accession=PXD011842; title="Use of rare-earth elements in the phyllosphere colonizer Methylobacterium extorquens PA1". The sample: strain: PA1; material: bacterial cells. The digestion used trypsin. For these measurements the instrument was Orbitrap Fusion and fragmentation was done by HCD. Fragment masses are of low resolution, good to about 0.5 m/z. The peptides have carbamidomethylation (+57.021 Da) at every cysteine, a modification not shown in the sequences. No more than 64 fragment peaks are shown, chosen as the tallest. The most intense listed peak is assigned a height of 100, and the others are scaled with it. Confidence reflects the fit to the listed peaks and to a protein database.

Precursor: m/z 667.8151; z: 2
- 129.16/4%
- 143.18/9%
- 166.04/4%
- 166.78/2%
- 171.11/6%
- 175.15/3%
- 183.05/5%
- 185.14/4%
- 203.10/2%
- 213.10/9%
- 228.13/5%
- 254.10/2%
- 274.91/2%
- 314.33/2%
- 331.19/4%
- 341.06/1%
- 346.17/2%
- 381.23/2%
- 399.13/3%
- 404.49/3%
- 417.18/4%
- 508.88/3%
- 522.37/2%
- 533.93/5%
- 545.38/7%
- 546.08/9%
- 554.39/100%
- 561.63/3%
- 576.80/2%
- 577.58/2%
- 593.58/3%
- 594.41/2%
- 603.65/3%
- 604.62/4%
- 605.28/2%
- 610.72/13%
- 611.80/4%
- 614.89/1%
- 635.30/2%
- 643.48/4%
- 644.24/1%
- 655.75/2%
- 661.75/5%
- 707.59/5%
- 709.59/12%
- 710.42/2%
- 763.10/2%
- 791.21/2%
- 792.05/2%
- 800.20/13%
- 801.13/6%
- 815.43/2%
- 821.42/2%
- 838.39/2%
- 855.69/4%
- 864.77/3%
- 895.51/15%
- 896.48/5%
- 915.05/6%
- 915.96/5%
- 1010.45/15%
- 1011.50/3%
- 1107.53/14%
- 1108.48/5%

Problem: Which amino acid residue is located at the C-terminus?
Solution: It is lysine (K).

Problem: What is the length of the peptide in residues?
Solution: Residues: 14.

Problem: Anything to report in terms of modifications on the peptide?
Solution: No, there is none to report.

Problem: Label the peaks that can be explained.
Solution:
- 346.17: y4
- 417.18: y5 +A
- 546.08: y6 +E
- 709.59: y7 +Y
- 895.51: y9 +GE
- 1010.45: y10 +D
- 1107.53: y11 +P
- 554.39: y11²⁺
- 228.13: b3 +AGV
- 710.42: y7 isotope
- 896.48: y9 isotope
- 1011.50: y10 isotope
- 1108.48: y11 isotope

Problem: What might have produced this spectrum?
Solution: AGVPDGEYEAAGAK, probability 99%

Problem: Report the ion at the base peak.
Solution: m/z: 554.39 | Ion: y11²⁺ | Description: the last 11 residues (PDGEYEAAGAK), charge 2+

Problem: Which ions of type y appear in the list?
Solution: y4, y5, y6, y7, y9, y10 and y11.

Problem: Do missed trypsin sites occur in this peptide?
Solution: Missed sites: 0.